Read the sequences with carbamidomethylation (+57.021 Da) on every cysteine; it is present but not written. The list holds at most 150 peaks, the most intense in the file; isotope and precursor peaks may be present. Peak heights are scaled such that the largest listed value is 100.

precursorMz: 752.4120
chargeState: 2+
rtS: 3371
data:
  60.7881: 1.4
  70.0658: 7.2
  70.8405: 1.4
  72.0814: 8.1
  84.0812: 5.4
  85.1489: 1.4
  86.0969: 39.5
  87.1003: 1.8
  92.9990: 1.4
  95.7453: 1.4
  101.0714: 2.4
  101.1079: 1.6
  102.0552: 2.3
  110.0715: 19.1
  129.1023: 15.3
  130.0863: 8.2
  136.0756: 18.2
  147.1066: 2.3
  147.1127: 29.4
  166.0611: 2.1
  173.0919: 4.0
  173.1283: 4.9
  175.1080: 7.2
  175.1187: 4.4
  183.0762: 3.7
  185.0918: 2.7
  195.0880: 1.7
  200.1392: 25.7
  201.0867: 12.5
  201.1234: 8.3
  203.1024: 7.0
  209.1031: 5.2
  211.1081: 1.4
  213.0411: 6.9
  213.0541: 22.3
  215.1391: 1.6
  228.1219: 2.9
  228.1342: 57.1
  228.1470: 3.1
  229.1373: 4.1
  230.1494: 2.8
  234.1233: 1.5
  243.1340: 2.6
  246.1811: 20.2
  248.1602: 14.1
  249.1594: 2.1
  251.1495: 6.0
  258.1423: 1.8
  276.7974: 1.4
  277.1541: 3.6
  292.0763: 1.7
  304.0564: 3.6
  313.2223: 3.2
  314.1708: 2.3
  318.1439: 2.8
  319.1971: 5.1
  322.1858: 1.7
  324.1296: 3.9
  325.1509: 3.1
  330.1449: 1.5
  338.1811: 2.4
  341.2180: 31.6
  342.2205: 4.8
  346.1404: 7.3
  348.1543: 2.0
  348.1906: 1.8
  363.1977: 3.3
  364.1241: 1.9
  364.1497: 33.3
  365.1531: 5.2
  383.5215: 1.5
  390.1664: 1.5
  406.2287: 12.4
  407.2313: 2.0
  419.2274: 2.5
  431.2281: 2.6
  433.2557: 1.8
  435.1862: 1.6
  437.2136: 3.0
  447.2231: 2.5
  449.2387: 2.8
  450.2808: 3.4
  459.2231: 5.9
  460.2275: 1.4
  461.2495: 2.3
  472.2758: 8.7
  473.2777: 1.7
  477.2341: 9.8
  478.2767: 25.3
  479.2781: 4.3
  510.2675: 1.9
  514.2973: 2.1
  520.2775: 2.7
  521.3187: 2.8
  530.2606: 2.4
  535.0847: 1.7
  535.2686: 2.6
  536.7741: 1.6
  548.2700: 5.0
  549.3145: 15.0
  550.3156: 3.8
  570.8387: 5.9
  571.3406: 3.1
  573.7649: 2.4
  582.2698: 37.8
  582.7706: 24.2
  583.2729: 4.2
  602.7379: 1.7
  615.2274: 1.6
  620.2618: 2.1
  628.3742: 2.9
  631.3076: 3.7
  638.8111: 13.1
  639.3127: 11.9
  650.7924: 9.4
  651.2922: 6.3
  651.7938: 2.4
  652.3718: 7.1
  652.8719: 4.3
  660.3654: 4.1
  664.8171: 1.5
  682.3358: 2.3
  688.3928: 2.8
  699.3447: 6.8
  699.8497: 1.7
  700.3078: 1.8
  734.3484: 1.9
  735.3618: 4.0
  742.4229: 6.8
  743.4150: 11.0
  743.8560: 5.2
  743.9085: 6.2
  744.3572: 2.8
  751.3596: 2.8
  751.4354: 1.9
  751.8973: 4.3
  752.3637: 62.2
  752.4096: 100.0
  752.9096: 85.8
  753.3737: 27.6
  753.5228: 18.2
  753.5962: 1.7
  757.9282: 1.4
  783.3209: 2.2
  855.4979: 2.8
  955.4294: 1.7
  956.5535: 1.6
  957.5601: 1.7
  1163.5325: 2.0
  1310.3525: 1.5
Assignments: Imm-P 70.0658 | Imm-V 72.0814 | Imm-K-17 84.0812 | Imm-L/I 86.0969 | Imm-L/I isotope 87.1003 | Imm-K 101.1079 | a1 102.0552 | y1-18 129.1023 | y1-17 130.0863 | Imm-Y 136.0756 | y1 147.1127 | a2 173.0919 | b2-18 183.0762 | b2 201.0867 | y2 246.1811 | b3-18 346.1404 | internal AYL 348.1906 | y6-17^2 363.1977 | b3 364.1497 | b3 isotope 365.1531 | internal AYLA 419.2274 | a4 449.2387 | b4-18 459.2231 | b4-18 isotope 460.2275 | y4 472.2758 | y4 isotope 473.2777 | b4 477.2341 | y9^2 514.2973 | a5 520.2775 | b5-18 530.2606 | b5 548.2700 | y10^2 570.8387 | y10^2 isotope 571.3406 | y5 628.3742 | b6-18 631.3076 | y11^2 652.3718 | y11^2 isotope 652.8719 | y6 742.4229 | precursor^2 752.4096 | precursor^2 isotope 752.9096 | y7 855.4979 | y8 956.5535 | y8 isotope 957.5601
Potential peptides:
* EAYLATLNRPEVK	0.99
Modifications: none; Elemental formula: C67H110N18O21; Matched intensity: 42%; Bonds covered: 10 of 12; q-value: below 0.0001; Organism: Cryptococcus neoformans; Precursor neutral mass: 1502.809 Da
Further peaks fit a co-eluting peptide: NLIHASDAFESATK (2+), giving b2 228.1342 | y2 248.1602 | y3 319.1971 | b3 341.2180 | y4 406.2287 | b4 478.2767 | y5 535.2686 | b5 549.3145 | y6 682.3358 | y7 753.3737 | y9 955.4294 | y11 1163.5325

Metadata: The sample under study is from Cryptococcus neoformans VNI. Recorded for this sample: strain: clinical isolate 2807 (VNI); material: cytoplasmic protein extract of yeast cells; medium: minimal medium. The proteins had been digested by trypsin. Instrument used: Q Exactive HF.